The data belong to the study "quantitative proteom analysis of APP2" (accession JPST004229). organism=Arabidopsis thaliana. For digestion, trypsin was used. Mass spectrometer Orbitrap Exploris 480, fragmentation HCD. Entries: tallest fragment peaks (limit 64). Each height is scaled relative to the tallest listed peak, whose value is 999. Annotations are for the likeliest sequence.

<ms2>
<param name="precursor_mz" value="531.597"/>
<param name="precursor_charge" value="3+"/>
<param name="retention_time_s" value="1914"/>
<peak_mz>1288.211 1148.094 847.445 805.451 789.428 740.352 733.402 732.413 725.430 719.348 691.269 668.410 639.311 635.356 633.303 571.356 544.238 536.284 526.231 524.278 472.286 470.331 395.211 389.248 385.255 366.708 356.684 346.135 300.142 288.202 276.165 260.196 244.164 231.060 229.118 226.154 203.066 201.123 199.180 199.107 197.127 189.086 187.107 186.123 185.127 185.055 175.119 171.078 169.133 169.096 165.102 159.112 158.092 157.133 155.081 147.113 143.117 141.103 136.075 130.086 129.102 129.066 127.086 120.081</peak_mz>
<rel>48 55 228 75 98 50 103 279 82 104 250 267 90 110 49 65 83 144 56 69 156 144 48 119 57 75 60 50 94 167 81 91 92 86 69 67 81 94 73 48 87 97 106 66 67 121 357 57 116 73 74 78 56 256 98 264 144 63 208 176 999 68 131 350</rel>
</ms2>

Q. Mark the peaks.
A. {"y1 +R": 175.12, "y2 +T": 276.17, "y3 +I": 389.25, "y4 +M[Oxidation]": 536.28, "y5 +V": 635.36, "y6 +P": 732.41, "y6++": 366.71, "y7 +G": 789.43, "y7++": 395.21, "b2 +DD": 231.06, "b5 +QKG": 544.24, "b6 +M[Oxidation]": 691.27, "b6++": 346.14, "y1-NH3": 158.09, "y3-H2O++": 186.12, "y4-CH4SO": 472.29, "y5-CH4SO": 571.36, "y6-CH4SO": 668.41, "y7-CH4SO": 725.43, "b5-H2O": 526.23, "b7-CH4SO": 740.35, "a2": 203.07}

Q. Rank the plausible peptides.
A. DDQKGM[Oxidation]IGPVM[Oxidation]ITR, very high, 99%

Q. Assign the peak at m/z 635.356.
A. For m/z 635.356, the assignment is y5: the last 5 residues (VMITR), charge 1+.

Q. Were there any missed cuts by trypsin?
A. Yes, 1; the enzyme did not cut after K4.

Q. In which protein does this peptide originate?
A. Myrosinase 1 (TGG1, P37702), residues 265 to 278 (shared; other genes: 3).

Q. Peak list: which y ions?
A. y1, y2, y3, y4, y5, y6 and y7.